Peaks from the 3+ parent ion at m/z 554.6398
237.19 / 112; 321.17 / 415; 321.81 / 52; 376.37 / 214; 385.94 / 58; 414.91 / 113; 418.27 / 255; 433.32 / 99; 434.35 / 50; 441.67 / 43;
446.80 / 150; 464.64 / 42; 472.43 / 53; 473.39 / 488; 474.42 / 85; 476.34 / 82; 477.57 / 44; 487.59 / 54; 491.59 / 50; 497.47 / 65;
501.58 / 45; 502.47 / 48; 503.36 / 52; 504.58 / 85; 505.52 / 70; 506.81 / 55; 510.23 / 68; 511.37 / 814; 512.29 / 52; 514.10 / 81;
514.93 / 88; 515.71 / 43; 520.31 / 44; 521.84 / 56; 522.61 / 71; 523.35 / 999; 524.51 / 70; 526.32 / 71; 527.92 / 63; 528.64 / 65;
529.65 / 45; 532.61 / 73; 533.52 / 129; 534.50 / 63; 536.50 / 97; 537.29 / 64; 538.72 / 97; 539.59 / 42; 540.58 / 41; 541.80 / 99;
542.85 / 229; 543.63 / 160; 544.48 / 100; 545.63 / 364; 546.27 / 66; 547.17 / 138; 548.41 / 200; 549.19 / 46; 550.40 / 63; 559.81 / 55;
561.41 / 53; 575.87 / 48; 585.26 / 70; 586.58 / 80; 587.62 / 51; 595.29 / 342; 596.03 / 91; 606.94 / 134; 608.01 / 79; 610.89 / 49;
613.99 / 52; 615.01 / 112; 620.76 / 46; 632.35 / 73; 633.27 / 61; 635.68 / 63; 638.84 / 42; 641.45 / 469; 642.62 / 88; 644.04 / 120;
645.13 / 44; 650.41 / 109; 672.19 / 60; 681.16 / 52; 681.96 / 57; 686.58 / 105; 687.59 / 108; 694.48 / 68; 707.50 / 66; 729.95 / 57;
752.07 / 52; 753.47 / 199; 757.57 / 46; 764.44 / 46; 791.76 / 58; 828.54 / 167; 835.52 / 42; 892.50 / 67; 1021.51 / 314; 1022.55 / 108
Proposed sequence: [TMT6plex]-C[Carbamidomethyl]LFGGQEPAPK[TMT6plex]
Confidence in the match: 99%
PTMs: a TMT 6/10/11-plex tag on the N-terminus, carbamidomethylation on C1 and a TMT 6/10/11-plex tag on K11
Calculated monoisotopic mass: 1660.9013 Da
Explained intensity: 38%
Cleavages seen: 8 of 10
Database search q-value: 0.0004
Protein: Mitotic deacetylase-associated SANT domain protein (MIDEAS, Q6PJG2)
Position in protein: 16-26
Organism: Homo sapiens
Neutral mass: 1660.898 Da
Assigned peaks:
| m/z | ion |
|---|---|
| 237.19 | y2²⁺ |
| 321.17 | y4²⁺ |
| 376.37 | y1 |
| 446.80 | b6²⁺ |
| 473.39 | y2 |
| 474.42 | y2 13C |
| 503.36 | b2 |
| 506.81 | y8²⁺ |
| 511.37 | b7²⁺ |
| 595.29 | b9²⁺ |
| 632.35 | b3-H2O |
| 641.45 | y4 |
| 642.62 | y4 13C |
| 644.04 | b10²⁺ |
| 650.41 | b3 |
| 707.50 | b4 |
| 753.47 | y5-NH3 |
| 764.44 | b5 |
| 892.50 | b6 |
| 1021.51 | b7 |
| 1022.55 | b7 13C |

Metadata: Sample organism: Homo sapiens. The protein sample was treated with trypsin for digestion. The spectra come from Orbitrap Fusion Lumos, and fragmentation was by CID. Fragments were measured at unit resolution, so match them within 0.5 m/z.